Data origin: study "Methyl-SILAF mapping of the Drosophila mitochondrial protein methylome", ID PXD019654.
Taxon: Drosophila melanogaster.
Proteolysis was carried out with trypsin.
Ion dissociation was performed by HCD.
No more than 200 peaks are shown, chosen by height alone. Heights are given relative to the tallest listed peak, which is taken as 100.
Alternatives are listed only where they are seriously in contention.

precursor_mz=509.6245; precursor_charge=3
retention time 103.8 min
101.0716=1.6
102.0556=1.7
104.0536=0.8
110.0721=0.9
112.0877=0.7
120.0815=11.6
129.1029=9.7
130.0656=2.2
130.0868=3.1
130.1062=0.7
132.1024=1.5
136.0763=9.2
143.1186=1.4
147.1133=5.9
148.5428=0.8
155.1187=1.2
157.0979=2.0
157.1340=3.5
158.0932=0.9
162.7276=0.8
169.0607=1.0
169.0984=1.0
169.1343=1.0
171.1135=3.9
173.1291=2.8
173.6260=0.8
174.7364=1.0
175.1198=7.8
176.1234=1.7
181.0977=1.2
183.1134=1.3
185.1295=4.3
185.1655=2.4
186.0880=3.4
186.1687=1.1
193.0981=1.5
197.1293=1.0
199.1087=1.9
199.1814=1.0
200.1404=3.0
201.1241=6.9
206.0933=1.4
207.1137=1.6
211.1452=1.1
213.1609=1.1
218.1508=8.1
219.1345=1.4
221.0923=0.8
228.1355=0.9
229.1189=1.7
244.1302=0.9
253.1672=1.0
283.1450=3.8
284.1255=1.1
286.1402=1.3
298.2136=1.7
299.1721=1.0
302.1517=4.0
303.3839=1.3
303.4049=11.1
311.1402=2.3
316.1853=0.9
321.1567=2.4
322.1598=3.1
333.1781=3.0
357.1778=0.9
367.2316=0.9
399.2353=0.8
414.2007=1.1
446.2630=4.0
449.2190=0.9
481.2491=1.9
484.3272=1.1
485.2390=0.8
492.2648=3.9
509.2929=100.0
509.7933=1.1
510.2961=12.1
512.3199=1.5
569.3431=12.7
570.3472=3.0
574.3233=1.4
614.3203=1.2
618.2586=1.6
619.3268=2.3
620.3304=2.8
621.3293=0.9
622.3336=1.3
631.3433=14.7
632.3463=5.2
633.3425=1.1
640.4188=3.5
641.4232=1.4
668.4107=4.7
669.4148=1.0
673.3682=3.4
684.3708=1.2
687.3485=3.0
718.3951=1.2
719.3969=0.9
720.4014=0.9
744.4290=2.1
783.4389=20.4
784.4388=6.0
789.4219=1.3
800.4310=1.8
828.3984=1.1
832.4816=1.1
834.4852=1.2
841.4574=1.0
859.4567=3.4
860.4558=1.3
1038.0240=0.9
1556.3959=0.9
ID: LRELGVDLGQLDAK 99%
PTMs: none
Bonds covered: 11 of 13
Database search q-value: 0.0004
Neutral mass: 1525.852 Da
Residues the ladder does not order: L1-E3
Ion assignments:
783.4389 → b7
631.3433 → y6
569.3431 → b5
129.1029 → y1-H2O
218.1508 → y2
201.1241 → y2-NH3
784.4388 → b7 13C
147.1133 → y1
632.3463 → y6 13C
668.4107 → b6
446.2630 → y4
640.4188 → a6
859.4567 → y8
130.0868 → y1-NH3
570.3472 → b5 13C
200.1404 → y2-H2O
333.1781 → y3
620.3304 → y12-H2O^2
744.4290 → y7
102.0556 → E immonium
101.0716 → Q immonium
512.3199 → b4
574.3233 → y5
641.4232 → a6 13C
286.1402 → int. DLG
860.4558 → y8 13C
614.3203 → y6-NH3
414.2007 → int. DLGQ
484.3272 → a4
253.1672 → b2-NH3
299.1721 → int. LGQ
669.4148 → b6 13C
357.1778 → int. QLD
399.2353 → b3
112.0877 → R-NH3 immonium
130.1062 → y1-H2O 13C